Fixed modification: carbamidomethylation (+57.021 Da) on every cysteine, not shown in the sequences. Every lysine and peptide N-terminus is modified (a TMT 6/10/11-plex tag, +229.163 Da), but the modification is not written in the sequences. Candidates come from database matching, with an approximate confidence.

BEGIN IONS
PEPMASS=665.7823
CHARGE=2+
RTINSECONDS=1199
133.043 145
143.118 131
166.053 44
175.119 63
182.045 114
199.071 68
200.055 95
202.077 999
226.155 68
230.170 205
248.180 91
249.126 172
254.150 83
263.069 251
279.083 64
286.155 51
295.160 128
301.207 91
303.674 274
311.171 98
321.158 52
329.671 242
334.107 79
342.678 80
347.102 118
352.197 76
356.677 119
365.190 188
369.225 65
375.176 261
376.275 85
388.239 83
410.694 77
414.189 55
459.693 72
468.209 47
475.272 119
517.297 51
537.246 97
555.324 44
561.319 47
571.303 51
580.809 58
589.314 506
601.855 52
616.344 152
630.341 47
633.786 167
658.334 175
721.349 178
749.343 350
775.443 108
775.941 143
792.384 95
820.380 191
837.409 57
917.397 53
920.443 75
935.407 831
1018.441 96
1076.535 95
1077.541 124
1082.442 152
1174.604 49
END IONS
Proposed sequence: ASSNCADM[+15.9949]MV 99%
Elemental formula: C48[13C]4H88N13[15N]O20S3; Theoretical neutral mass: 1329.5566 Da; Matched intensity: 41%; Termini: one end was not made by the enzyme
Peak assignments: 249.126 (y2+) | 301.207 (b1+) | 388.239 (b2+) | 475.272 (b3+) | 589.314 (b4+) | 749.343 (b5+) | 820.380 (b6+) | 935.407 (b7+) | 1082.442 (b8+) | 571.303 (b4-H2O+) | 917.397 (b7-H2O+) | 1018.441 (b8-CH4SO+) | 561.319 (a4+) | 721.349 (a5+) | 792.384 (a6+) | 633.786 (precursor-CH4SO++) | 334.107 (internal ADM[+15.9949]) | 347.102 (internal CAD) | 133.043 (imm(C(cam))) | 230.170 (intact tag)

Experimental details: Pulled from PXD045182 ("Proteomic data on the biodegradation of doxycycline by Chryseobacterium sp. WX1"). The origin of the sample is Chryseobacterium sp. P567. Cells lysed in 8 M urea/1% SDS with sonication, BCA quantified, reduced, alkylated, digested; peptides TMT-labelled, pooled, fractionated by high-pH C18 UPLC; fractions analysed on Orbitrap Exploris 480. Sample details: strain: WX1; material: cells; time: 24 h; medium: doxycycline degradation medium. Digested with trypsin. Data were collected with HCD fragmentation on Orbitrap Exploris 480.